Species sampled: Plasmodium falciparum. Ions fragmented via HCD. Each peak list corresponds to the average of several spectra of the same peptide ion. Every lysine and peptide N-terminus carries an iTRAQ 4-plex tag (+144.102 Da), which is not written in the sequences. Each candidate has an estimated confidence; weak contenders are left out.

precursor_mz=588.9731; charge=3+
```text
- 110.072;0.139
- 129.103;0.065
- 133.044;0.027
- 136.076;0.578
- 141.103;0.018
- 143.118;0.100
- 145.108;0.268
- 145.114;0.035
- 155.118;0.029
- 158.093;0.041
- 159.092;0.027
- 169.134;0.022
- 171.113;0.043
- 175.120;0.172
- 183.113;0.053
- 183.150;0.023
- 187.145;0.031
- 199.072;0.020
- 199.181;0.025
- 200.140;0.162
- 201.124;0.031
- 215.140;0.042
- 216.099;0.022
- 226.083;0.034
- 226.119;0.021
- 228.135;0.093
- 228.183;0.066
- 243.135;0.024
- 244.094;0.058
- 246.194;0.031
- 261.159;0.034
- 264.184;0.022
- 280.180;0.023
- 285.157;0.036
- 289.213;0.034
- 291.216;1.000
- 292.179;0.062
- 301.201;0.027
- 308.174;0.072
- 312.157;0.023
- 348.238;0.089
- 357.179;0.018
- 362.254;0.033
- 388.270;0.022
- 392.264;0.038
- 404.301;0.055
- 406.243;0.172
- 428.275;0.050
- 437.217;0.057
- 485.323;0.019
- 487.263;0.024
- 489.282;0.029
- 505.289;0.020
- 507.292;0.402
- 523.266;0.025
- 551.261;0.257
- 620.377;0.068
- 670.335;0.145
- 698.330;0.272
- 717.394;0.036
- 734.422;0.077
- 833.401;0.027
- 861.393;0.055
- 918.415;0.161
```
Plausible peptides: {"YENFYGINITDK": "99%"}
Molecular formula: C76[13C]6H121N17[15N]2O24
Explained intensity: 75%
Bond coverage: 11 of 11
Stretches of unproven order: none
Peak annotations: 136.08 -> immonium Y, 143.12 -> int GI-CO, 145.11 -> intact tag, 171.11 -> int GI, 187.15 -> int IT-CO, 200.14 -> int IN-CO, 215.14 -> int IT, 216.10 -> int EN-CO, 226.08 -> int EN-H2O, 228.14 -> int IN, 244.09 -> int EN, 280.18 -> a1+, 285.16 -> int GIN, 291.22 -> y1+, 308.17 -> b1+, 406.24 -> y2+, 437.22 -> b2+, 489.28 -> y3-H2O+, 507.29 -> y3+, 523.27 -> a3+, 551.26 -> b3+, 620.38 -> y4+, 670.34 -> a4+, 698.33 -> b4+, 717.39 -> y5-NH3+, 734.42 -> y5+, 833.40 -> a5+, 861.39 -> b5+, 918.42 -> b6+